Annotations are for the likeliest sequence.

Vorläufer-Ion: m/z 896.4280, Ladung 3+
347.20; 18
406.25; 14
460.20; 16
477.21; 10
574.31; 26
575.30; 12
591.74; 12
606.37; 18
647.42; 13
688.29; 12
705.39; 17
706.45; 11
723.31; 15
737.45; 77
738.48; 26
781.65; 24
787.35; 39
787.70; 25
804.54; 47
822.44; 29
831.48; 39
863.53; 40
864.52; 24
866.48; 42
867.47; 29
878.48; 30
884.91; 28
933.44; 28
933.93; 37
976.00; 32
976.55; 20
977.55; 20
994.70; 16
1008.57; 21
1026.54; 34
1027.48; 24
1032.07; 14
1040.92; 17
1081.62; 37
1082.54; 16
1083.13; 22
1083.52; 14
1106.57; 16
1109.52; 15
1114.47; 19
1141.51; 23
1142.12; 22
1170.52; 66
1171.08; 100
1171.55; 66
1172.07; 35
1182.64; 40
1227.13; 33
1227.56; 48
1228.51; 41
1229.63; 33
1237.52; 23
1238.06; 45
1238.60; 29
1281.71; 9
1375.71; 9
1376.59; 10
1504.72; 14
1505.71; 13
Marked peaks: y3+ at 347.20, y4+ at 460.20, y5+ at 574.31, y6+ at 737.45, y7+ at 866.48, y9+ at 1081.62, y10+ at 1182.64, y13++ at 787.35, y18++ at 1040.92, y21++ at 1238.06, b4+ at 477.21, b5+ at 606.37, b8+ at 863.53, b9+ at 1026.54, b12+ at 1375.71, b12++ at 688.29, b13+ at 1504.72, b19++ at 1114.47, b20++ at 1170.52, b21++ at 1227.56, y8-H2O+ at 976.55, y8-NH3+ at 977.55, y11-H2O++ at 647.42, y18-H2O++ at 1032.07, b9-H2O+ at 1008.57, y5+ 13C at 575.30, y6+ 13C at 738.48, b8+ 13C at 864.52, y7+ 13C at 867.47, b9+ 13C at 1027.48, y9+ 13C at 1082.54, b12+ 13C at 1376.59, b13+ 13C at 1505.71
Call: VITYEGSLYSDFETSQEYNLLSK with an M+1 precursor
How sure: moderate, 70%
Observed mass: 2686.262 Da (M+1 peak)

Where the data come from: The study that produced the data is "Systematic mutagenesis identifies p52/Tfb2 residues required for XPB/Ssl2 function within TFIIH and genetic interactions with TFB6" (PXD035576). The sample derives from Saccharomyces cerevisiae. Conditions of this sample: material: Rad3-protein A immunoprecipitate (TFIIH) from whole-cell extract; medium: CSM minus leucine; extract: IgG pull-down, TEV elution, trypsin digest. Peptides were produced with trypsin as the protease. Acquisition instrument: Orbitrap Eclipse. Fragment m/z values are accurate only to about 0.5.